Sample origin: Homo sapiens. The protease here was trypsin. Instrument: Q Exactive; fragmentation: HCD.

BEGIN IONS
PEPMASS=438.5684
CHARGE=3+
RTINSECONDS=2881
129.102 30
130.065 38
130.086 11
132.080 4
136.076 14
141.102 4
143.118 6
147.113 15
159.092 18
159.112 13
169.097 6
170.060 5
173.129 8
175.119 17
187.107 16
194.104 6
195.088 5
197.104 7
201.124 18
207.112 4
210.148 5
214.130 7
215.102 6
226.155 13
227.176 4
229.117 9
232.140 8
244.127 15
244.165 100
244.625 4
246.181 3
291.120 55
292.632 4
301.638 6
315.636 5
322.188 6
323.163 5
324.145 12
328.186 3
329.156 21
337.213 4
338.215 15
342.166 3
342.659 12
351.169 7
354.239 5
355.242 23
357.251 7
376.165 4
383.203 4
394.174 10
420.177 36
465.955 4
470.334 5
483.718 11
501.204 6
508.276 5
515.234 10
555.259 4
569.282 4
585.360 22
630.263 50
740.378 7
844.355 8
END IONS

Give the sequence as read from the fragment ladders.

The precursor at m/z 438.5684, charge 3+, has a neutral mass of 1312.683 Da.

The y-ion series, read from the C-terminus, with a start of 19.018 (water plus a proton):
y1 147.113: +128.095 = K
y2 244.165: +97.052 = P
y3 357.251: +113.086 = L/I
y4 470.334: +113.083 = L/I
y5 585.360: +115.026 = D
Whole peptide (MH+) minus the last y ion: 728.33 = an unread stretch

b ions in order from the N-terminus, measured from a proton (1.007):
b2 214.130: +213.123 = maybe G + R, or N + V; order not shown
b3 329.156: +115.026 = D
b4 515.234: +186.078 = W
b5 630.263: +115.029 = maybe D
b7 844.355: +214.092 = maybe D + V; order not shown

b 630.263 plus y 585.360 differs from the neutral mass plus two protons by 99.07 = V

The steps fix {213.123}DW{115.029}VDLLPK, where a mass stands for residues that they leave open. Read L as L or I.

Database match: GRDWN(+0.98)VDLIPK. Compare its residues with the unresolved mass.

The gap of 213.123 is GR, calculated 213.123.
The gap of 115.029 is N(+0.98), calculated 115.027.
The peptide's calculated mass is 1312.678 Da.

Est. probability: 0.99
Peak labels:
* 147.113 = y1
* 244.165 = y2
* 357.251 = y3
* 470.334 = y4
* 585.360 = y5
* 214.130 = b2
* 329.156 = b3
* 515.234 = b4
* 630.263 = b5
* 315.636 = b5²⁺
* 844.355 = b7
* 129.102 = y1-H2O
* 130.086 = y1-NH3
* 226.155 = y2-H2O
* 197.104 = b2-NH3
* 328.186 = int. VDL
* 159.092 = imm. W